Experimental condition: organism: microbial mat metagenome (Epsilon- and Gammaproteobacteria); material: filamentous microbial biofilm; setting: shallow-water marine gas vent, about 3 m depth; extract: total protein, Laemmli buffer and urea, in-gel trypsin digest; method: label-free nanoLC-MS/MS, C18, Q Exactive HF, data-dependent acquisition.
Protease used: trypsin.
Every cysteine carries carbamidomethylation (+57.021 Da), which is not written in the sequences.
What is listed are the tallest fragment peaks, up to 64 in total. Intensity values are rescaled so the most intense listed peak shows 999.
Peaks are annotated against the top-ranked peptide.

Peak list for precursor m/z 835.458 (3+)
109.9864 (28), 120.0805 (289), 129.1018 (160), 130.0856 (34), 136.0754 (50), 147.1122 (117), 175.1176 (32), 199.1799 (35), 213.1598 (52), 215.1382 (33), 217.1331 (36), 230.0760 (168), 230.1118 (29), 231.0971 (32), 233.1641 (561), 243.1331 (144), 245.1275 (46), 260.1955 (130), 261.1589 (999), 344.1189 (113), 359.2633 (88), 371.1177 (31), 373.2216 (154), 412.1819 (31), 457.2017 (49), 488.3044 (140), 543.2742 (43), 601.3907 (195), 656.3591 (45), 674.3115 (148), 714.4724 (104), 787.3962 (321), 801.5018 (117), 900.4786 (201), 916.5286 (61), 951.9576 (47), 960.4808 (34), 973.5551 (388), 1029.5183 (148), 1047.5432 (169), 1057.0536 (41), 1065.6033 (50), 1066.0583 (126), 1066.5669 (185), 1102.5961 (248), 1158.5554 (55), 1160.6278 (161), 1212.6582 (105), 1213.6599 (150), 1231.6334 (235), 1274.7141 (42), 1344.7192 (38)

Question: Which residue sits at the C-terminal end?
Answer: Lysine [K].

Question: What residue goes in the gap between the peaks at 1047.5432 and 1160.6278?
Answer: The match is leucine or isoleucine (L/I): gap 113.0846, residue mass 113.0841.

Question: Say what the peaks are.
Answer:
* 120.0805 = immonium F
* 129.1018 = y1-H2O
* 130.0856 = y1-NH3
* 147.1122 = y1
* 213.1598 = internal-VI
* 215.1382 = internal-EI-CO
* 217.1331 = internal-PF-CO
* 233.1641 = a2
* 243.1331 = internal-EI
* 245.1275 = internal-PF
* 260.1955 = y2
* 261.1589 = b2
* 359.2633 = y3
* 373.2216 = internal-PFK
* 488.3044 = y4
* 601.3907 = y5
* 674.3115 = internal-PFKDGE
* 714.4724 = y6
* 801.5018 = y7
* 916.5286 = y8
* 973.5551 = y9
* 1047.5432 = b9
* 1057.0536 = y19-H2O 2+
* 1066.0583 = y19 2+
* 1066.5669 = y19 2+ isotope
* 1102.5961 = y10
* 1160.6278 = b10
* 1231.6334 = y11
* 1344.7192 = y12

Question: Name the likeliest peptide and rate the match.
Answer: LFIPFKDGEIIEEGDSIIEVIK 0.99

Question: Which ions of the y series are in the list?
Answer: y1, y2, y3, y4, y5, y6, y7, y8, y9, y10, y11, y12 and y19.